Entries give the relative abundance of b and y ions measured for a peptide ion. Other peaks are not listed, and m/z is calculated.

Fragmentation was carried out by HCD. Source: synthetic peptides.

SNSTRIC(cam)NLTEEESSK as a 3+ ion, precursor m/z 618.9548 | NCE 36
<peaks>
147.113; 0.25 <y1>
202.082; 0.53 <b2>
234.145; 0.37 <y2>
289.114; 0.04 <b3>
321.177; 0.58 <y3>
330.177; 0.02 <b6^2>
405.180; 0.02 <y7^2>
450.219; 0.30 <y4>
546.263; 0.18 <b5>
579.262; 0.47 <y5>
659.347; 0.08 <b6>
708.305; 0.58 <y6>
733.351; 0.07 <y12^2>
783.875; 0.14 <y13^2>
809.352; 1.00 <y7>
811.360; 0.05 <b14^2>
819.378; 0.25 <b7>
827.391; 0.49 <y14^2>
884.413; 0.08 <y15^2>
922.436; 0.12 <y8>
933.421; 0.54 <b8>
1036.479; 0.08 <y9>
1046.505; 0.06 <b9>
1196.510; 0.04 <y10>
</peaks>

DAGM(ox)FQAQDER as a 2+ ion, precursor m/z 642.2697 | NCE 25
<peaks>
175.119; 0.12 <y1>
187.071; 0.13 <b2>
244.093; 0.44 <b3>
304.162; 0.40 <y2>
373.675; 0.01 <y6^2>
391.128; 0.65 <b4>
419.188; 0.34 <y3>
447.209; 0.10 <y7^2>
520.727; 0.22 <y8^2>
538.197; 0.22 <b5>
547.247; 0.41 <y4>
549.238; 0.45 <y9^2>
584.756; 0.07 <y10^2>
618.284; 1.00 <y5>
666.255; 0.14 <b6>
737.292; 0.10 <b7>
746.343; 0.67 <y6>
865.351; 0.04 <b8>
893.411; 0.92 <y7>
980.378; 0.02 <b9>
1040.447; 0.04 <y8>
1097.468; 0.11 <y9>
1109.420; 0.01 <b10>
</peaks>

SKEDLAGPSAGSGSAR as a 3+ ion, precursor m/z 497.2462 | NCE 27
<peaks>
175.119; 0.03 <y1>
216.134; 0.08 <b2>
239.124; 0.03 <y5^2>
246.156; 0.02 <y2>
267.635; 0.03 <y6^2>
303.154; 0.03 <y7^2>
333.188; 0.05 <y3>
345.177; 0.02 <b3>
351.177; 0.02 <b7^2>
390.210; 0.25 <y4>
395.196; 0.42 <y9^2>
399.703; 0.02 <b8^2>
423.707; 0.15 <y10^2>
443.219; 0.06 <b9^2>
459.225; 0.06 <y11^2>
460.204; 0.03 <b4>
477.242; 0.24 <y5>
478.738; 0.02 <b10^2>
507.249; 0.03 <b11^2>
534.263; 1.00 <y6>
573.281; 0.10 <y13^2>
573.288; 0.10 <b5>
605.300; 0.33 <y7>
644.325; 0.21 <b6>
692.332; 0.32 <y8>
701.346; 0.41 <b7>
789.385; 0.07 <y9>
798.399; 0.04 <b8>
846.406; 0.07 <y10>
885.431; 0.11 <b9>
956.468; 0.04 <b10>
</peaks>

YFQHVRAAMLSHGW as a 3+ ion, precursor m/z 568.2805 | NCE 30
<peaks>
205.097; 0.63 <y1>
262.119; 0.62 <y2>
311.139; 0.34 <b2>
399.178; 0.35 <y3>
416.217; 0.12 <b6^2>
439.198; 0.12 <b3>
451.735; 0.08 <b7^2>
486.210; 0.21 <y4>
487.254; 0.18 <b8^2>
514.758; 0.23 <y9^2>
552.774; 0.15 <b9^2>
564.293; 0.35 <y10^2>
576.257; 0.08 <b4>
599.294; 0.16 <y5>
609.316; 0.18 <b10^2>
632.822; 0.83 <y11^2>
652.832; 0.25 <b11^2>
675.325; 0.05 <b5>
696.851; 1.00 <y12^2>
721.362; 0.10 <b12^2>
730.334; 0.14 <y6>
749.872; 0.11 <b13^2>
770.385; 0.66 <y13^2>
801.371; 0.04 <y7>
872.408; 0.05 <y8>
1028.509; 0.04 <y9>
1104.541; 0.04 <b9>
1304.657; 0.09 <b11>
</peaks>

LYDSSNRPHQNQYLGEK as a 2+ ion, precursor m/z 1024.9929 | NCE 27
<peaks>
147.113; 0.25 <y1>
333.177; 0.76 <y3>
446.261; 0.44 <y4>
609.324; 0.25 <y5>
720.834; 0.32 <b12^2>
802.366; 0.48 <b13^2>
829.406; 0.90 <y14^2>
836.390; 0.25 <b7>
858.908; 0.30 <b14^2>
887.419; 0.56 <b15^2>
951.940; 1.00 <b16^2>
979.484; 0.25 <y8>
1070.501; 0.40 <b9>
1213.596; 0.22 <y10>
</peaks>

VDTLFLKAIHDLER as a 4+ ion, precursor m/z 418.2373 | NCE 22
<peaks>
175.119; 0.02 <y1>
215.103; 0.07 <b2>
335.169; 0.02 <y5^2>
380.225; 0.01 <b10^3>
414.572; 0.05 <y10^3>
417.246; 0.03 <y3>
427.230; 0.02 <y7^2>
452.266; 0.09 <y11^3>
485.949; 0.29 <y12^3>
491.277; 0.06 <y8^2>
524.291; 1.00 <y13^3>
532.273; 0.08 <y4>
547.819; 0.09 <y9^2>
621.354; 0.32 <y10^2>
669.331; 0.02 <y5>
677.896; 0.11 <y11^2>
853.453; 0.02 <y7>
</peaks>

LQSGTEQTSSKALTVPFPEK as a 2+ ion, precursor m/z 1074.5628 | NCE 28
<peaks>
147.113; 0.02 <y1>
242.150; 0.06 <b2>
373.208; 0.64 <y3>
520.277; 0.06 <y4>
616.294; 0.03 <b6>
617.329; 1.00 <y5>
716.398; 0.15 <y6>
744.352; 0.03 <b7>
817.445; 0.11 <y7>
831.441; 0.02 <y15^2>
845.400; 0.03 <b8>
910.475; 0.08 <y17^2>
930.529; 0.05 <y8>
932.432; 0.03 <b9>
953.991; 0.39 <y18^2>
1001.567; 0.11 <y9>
1018.021; 0.05 <y19^2>
1019.464; 0.02 <b10>
1129.662; 0.02 <y10>
1147.559; 0.02 <b11>
1216.694; 0.02 <y11>
1218.596; 0.03 <b12>
1303.726; 0.11 <y12>
1331.680; 0.07 <b13>
1404.773; 0.12 <y13>
1432.728; 0.06 <b14>
1531.796; 0.28 <b15>
1532.832; 0.14 <y14>
1775.917; 0.03 <b17>
</peaks>

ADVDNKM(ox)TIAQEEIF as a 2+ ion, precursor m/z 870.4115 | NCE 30
<peaks>
166.086; 0.35 <y1>
187.071; 0.16 <b2>
279.170; 0.61 <y2>
286.140; 0.17 <b3>
401.167; 0.19 <b4>
408.213; 0.03 <y3>
446.197; 0.11 <b8^2>
502.740; 0.13 <b9^2>
515.210; 0.12 <b5>
537.255; 0.07 <y4>
538.258; 0.19 <b10^2>
602.287; 0.36 <b11^2>
643.305; 0.17 <b6>
665.314; 0.05 <y5>
666.809; 0.79 <b12^2>
731.330; 0.28 <b13^2>
790.340; 0.24 <b7>
891.388; 0.40 <b8>
1004.472; 1.00 <b9>
1075.509; 0.54 <b10>
1203.567; 0.24 <b11>
1332.610; 0.11 <b12>
1461.653; 0.27 <b13>
</peaks>

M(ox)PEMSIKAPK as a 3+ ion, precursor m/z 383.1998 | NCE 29
<peaks>
147.113; 0.43 <y1>
158.105; 0.02 <y3^2>
222.152; 0.10 <y4^2>
244.166; 1.00 <y2>
245.095; 0.06 <b2>
278.694; 0.02 <y5^2>
315.203; 0.54 <y3>
322.211; 0.13 <y6^2>
374.138; 0.07 <b3>
387.731; 0.06 <y7^2>
443.298; 0.30 <y4>
452.252; 0.05 <y8^2>
500.778; 0.27 <y9^2>
556.382; 0.08 <y5>
592.211; 0.05 <b5>
643.414; 0.27 <y6>
774.454; 0.23 <y7>
903.497; 0.14 <y8>
</peaks>

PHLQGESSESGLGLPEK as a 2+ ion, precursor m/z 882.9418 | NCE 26
<peaks>
235.119; 0.99 <b2>
348.203; 0.19 <b3>
373.208; 1.00 <y3>
476.262; 0.13 <b4>
543.314; 0.14 <y5>
640.299; 0.13 <b13^2>
662.326; 0.17 <b6>
834.415; 0.43 <y16^2>
965.432; 0.18 <b9>
1103.558; 0.17 <y11>
1289.622; 0.22 <y13>
1392.675; 0.43 <b14>
1417.681; 0.15 <y14>
1530.765; 0.20 <y15>
</peaks>